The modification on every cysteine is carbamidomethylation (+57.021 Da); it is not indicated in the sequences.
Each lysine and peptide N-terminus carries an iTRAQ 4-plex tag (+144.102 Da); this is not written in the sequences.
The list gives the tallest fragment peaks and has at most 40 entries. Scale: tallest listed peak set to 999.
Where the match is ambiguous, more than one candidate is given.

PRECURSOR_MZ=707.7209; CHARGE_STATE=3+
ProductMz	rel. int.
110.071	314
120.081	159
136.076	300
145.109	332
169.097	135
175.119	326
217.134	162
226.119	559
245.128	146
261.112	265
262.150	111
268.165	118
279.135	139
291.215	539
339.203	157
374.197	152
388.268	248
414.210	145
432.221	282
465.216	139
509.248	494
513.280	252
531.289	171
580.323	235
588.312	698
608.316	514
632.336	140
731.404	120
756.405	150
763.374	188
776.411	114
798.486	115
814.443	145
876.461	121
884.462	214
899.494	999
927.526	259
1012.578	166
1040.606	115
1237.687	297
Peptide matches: {"EASVGPAQPQLPAVLQESR": "99%"}
Precursor error: +2.9 ppm
Cleavages seen: 11 of 18
Protein: 2-oxoglutarate dehydrogenase-like, mitochondrial (Ogdhl, E9Q7L0)
Protein's organism: Mus musculus
Observed mass: 2120.141 Da
Order taken from the database: E1-S3, P6-A7, P9-Q10, P12-A13, L15-E17
Labelled peaks:
ion	m/z
y1	175.119
y2	262.150
y5	632.336
y6	731.404
y8	899.494
y9	1012.578
y11	1237.687
b3	432.221
b4	531.289
b5	588.312
b7	756.405
b8	884.462
b3-18	414.210
b4-18	513.280
internal PA	169.097
internal QP	226.119
internal PAV	268.165
internal PQL	339.203
tag ion	145.109

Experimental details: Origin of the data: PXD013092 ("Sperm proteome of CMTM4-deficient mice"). Sample origin: Mus musculus. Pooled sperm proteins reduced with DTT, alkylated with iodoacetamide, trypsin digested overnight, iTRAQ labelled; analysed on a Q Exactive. Sample conditions: material: sperm; itraq mix: Cmtm4 knockout and wild type. Proteins were cut into peptides with trypsin. These spectra were measured on Q Exactive.